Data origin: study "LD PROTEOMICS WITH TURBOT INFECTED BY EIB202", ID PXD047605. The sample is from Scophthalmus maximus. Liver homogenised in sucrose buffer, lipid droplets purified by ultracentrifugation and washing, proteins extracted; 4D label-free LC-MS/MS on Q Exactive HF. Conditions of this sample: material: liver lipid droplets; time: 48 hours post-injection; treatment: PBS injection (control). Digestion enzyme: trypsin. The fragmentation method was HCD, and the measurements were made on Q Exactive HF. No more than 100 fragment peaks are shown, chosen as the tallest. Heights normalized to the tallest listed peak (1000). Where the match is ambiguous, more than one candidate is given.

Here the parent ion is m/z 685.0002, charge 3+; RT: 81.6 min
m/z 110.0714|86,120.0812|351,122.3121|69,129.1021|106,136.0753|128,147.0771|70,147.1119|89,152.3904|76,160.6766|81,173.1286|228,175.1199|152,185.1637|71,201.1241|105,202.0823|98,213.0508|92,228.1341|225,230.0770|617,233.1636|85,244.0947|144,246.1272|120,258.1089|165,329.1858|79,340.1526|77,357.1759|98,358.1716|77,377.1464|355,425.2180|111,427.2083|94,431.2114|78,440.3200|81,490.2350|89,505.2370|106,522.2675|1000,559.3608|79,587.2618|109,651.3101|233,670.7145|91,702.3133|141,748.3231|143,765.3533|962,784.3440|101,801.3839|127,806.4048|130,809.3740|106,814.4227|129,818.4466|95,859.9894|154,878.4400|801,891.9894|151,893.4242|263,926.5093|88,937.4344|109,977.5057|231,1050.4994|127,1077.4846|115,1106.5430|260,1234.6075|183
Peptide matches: {"DNFLETVQEVLNEPSYR": "99%"}
Elemental formula: C90H137N23O32 | Share of listed intensity explained: 70% | Bonds covered: 12 of 16 | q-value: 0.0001 | Residues whose order the peaks leave open: D1-N2, E5-V7, S15-Y16
Labelled peaks:
y(1)	175.1199
y(3)	425.2180
y(4)	522.2675
y(5)	651.3101
y(6)	765.3533
y(7)	878.4400
y(8)	977.5057
y(9)	1106.5430
y(10)	1234.6075
b(2)	230.0770
b(3)	377.1464
b(4)	490.2350
y(4)-NH3	505.2370
y(6)-NH3	748.3231
y(7)-NH3^2	431.2114
b(2)-NH3	213.0508
b(6)-H2O	702.3133
b(7)-H2O	801.3839
a(2)	202.0823
internal TV-CO	173.1286
internal TV	201.1241
internal VQ	228.1341
internal NE	244.0947
internal QE	258.1089
internal VQE	357.1759
Imm-F	120.0812
Imm-Y	136.0753